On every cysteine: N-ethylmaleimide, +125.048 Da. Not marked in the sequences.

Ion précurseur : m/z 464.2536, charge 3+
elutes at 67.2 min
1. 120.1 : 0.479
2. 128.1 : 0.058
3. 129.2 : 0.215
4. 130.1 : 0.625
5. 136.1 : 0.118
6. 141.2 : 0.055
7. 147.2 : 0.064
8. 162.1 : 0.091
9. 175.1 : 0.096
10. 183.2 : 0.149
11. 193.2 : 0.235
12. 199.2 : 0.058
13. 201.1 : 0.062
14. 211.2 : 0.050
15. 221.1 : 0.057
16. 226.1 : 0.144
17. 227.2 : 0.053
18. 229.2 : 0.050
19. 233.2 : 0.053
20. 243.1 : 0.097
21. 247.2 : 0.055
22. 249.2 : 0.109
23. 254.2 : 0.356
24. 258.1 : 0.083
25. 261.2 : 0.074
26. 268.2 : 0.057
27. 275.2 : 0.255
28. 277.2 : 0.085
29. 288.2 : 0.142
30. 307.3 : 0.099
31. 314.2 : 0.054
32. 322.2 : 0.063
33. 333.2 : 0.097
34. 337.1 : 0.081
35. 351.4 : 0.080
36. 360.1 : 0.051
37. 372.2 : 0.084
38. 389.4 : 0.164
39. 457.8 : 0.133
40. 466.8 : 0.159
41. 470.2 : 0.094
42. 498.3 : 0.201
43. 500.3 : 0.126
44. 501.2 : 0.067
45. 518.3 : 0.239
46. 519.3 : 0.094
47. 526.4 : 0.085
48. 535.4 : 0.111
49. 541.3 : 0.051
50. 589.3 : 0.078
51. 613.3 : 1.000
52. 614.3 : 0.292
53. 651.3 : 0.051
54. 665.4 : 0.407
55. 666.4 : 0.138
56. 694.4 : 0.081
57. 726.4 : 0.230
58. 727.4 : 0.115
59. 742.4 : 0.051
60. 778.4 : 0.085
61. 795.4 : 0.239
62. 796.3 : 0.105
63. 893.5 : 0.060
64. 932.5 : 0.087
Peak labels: 120.1 = immonium F | 129.2 = y1-H2O | 130.1 = y1-NH3 | 147.2 = y1 | 183.2 = b1 | 226.1 = a2 | 254.2 = b2 | 275.2 = y2 | 307.3 = b5++ | 333.2 = y5++ or b3-H2O | 351.4 = b3 | 372.2 = y3-NH3 | 389.4 = y3 | 498.3 = b4 | 500.3 = y4-H2O | 518.3 = y4 | 519.3 = y4 isotope | 613.3 = b5 | 614.3 = b5 isotope | 665.4 = y5 | 666.4 = y5 isotope | 726.4 = b6 | 727.4 = b6 isotope | 778.4 = y6 | 893.5 = y7
Proposed peptide: (+26.02)-RAPFDLFENKK
Estimated confidence: 85%
Modifications: an acetaldehyde adduct on the N-terminus | Calculated monoisotopic mass: 1389.7405 Da | Stretches of unproven order: none

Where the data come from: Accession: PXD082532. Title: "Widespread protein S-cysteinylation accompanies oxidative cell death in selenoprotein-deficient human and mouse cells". The study's record names Homo sapiens and Mus musculus. In situ TCA precipitation, lysis with NEM thiol blocking, acetone re-precipitation, in-gel trypsin digestion; C18 nanoLC 130-min gradient, Orbitrap Fusion Lumos with FAIMS (-40/-55/-70 V), DDA with HCD and ion-trap MS2. Sample details: extract: in-gel tryptic digest. Proteins were digested with trypsin. Spectra from Orbitrap Fusion Lumos, fragmentation method HCD. Fragment m/z values are accurate only to about 0.5.